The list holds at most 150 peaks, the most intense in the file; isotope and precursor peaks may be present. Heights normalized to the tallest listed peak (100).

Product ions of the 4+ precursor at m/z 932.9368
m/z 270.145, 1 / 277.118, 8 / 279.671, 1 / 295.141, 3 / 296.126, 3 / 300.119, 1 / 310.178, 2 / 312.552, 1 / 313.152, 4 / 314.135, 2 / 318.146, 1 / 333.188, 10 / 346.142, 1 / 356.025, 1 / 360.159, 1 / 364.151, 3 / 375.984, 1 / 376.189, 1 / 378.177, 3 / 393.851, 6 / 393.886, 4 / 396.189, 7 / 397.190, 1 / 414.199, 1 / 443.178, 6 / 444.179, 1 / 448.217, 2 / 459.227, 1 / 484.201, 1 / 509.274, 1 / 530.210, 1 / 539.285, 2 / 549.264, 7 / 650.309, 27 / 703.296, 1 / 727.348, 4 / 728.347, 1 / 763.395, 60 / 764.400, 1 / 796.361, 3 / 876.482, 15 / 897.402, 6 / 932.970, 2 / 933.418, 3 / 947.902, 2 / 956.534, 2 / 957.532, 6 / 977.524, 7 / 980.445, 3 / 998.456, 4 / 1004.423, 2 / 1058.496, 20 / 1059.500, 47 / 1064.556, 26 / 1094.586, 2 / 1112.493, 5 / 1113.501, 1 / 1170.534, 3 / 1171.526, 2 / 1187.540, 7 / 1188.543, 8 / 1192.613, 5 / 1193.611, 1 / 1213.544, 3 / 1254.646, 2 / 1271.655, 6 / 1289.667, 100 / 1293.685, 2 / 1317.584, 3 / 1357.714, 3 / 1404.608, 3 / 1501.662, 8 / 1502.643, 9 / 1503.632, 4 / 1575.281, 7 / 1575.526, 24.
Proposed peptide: TVESHQNTTNTC(cam)ESTSFEVSSIPQSTIITTDASR
P(correct): 90%
Lower-ranked matches: none in contention
PTMs: carbamidomethylation on C12 | Molecular formula: C152H246N44O63S | Calculated monoisotopic mass: 3727.7119 Da | Error: +1.7 ppm | Explained intensity: 56% | Bonds covered: 15 of 33 | Neutral mass: 3727.718 Da | Order not fixed by the main ion series: T1-N7, C12-I22, A32-R34
Interpreted peaks: y12 1289.67, y7 763.40, y6 650.31, y10 1064.56, y8 876.48, y3 333.19, y9 977.52, y5 549.26, b8 897.40, y12-H2O 1271.66, y11 1192.61, b10 1112.49, int PQS 313.15, b9 998.46, b7 796.36, int PQS-H2O 295.14, b11 1213.54, b9-H2O 980.45, y4 448.22, int PQST 414.20, int FEV 376.19, b10 isotope 1113.50, y11 isotope 1193.61, y7 isotope 764.40
Likely interfering peptide: EFSPSEEPSFGMTQYK/2 at m/z 932.41, with b2 277.12, y2 310.18, b3 364.15, y4 539.29, y6 727.35, y9 1058.50, y10 1187.54

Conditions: This one is from Schistosoma mansoni. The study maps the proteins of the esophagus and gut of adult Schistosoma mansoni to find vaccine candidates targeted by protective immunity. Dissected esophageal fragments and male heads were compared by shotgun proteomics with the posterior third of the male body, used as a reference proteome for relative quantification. Conditions of this sample: material: esophageal fragment; time: adult, 45 days after mouse infection. Digestion was done with trypsin.